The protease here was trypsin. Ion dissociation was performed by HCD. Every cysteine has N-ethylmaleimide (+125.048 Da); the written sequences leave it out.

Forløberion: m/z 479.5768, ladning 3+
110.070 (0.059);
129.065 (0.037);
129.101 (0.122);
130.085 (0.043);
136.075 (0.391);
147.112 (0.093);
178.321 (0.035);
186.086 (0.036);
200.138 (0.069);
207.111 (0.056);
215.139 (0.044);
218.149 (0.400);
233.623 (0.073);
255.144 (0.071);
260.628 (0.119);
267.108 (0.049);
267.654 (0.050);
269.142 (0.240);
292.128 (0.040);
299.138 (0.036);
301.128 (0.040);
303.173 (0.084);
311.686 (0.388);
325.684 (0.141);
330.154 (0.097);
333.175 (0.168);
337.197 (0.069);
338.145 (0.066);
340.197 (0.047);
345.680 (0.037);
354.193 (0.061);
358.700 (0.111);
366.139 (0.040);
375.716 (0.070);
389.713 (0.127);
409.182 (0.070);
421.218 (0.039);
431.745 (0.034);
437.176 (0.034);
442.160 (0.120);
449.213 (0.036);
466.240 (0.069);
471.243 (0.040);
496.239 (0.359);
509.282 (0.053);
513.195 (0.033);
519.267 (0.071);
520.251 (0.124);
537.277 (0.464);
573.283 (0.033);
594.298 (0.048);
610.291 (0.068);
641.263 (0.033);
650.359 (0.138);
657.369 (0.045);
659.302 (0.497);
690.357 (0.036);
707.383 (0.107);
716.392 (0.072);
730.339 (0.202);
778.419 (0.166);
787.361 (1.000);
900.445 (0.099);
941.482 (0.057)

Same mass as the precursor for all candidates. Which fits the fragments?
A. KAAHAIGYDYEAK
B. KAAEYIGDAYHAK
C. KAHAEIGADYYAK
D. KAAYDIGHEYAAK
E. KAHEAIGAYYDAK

Choice E, KAHEAIGAYYDAK. For the b and y ions, the match counts are 4 for A, 4 for B, 18 for C, 4 for D and 24 for E.

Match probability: 99%
Matched peaks:
imm. H 110.070
internal GA 129.065
y1-H2O 129.101
y1-NH3 130.085
imm. Y 136.075
y1 147.112
b2 200.138
y2 218.149
b4^2 233.623
b5-NH3^2 260.628
internal HE 267.108
b5^2 269.142
internal GAY 292.128
b6^2 325.684
y5^2 330.154
y3 333.175
b3 337.197
internal AHE 338.145
b7-NH3^2 345.680
b7^2 354.193
b8^2 389.713
internal AHEA 409.182
internal YYD 442.160
b4-NH3 449.213
b4 466.240
b9^2 471.243
y4 496.239
a5 509.282
internal AYYD 513.195
b5-H2O 519.267
b5-NH3 520.251
b5 537.277
b11^2 610.291
b6 650.359
y5 659.302
b7-NH3 690.357
b7 707.383
y6 730.339
b8 778.419
y7 787.361
y8 900.445
b9 941.482